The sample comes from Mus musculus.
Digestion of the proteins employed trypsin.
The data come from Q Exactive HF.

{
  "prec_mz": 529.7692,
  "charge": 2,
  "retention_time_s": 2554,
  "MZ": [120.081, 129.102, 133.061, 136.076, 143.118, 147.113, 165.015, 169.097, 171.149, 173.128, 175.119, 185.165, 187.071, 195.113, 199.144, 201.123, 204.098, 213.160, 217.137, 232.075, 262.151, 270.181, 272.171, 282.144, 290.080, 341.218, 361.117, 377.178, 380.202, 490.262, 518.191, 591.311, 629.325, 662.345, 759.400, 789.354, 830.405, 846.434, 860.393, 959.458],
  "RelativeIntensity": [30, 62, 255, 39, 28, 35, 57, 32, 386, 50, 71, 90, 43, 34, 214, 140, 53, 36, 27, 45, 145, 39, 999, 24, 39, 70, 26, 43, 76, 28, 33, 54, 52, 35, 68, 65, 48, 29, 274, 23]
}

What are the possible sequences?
{"VVAC[+57.0215]ELDPR": "secure"}

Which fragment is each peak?
272.17 y2, 171.15 a2, 860.39 y7, 199.14 b2, 175.12 y1, 789.35 y6, 629.33 y5, 232.08 internal-AC[+57.0215], 290.08 internal-C[+57.0215]E, 270.18 b3, 518.19 internal-C[+57.0215]ELD, 361.12 internal-AC[+57.0215]E, 959.46 y8

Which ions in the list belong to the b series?
b2 and b3.

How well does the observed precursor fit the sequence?
The computed m/z is 529.7686; the error is therefore +1.1 ppm.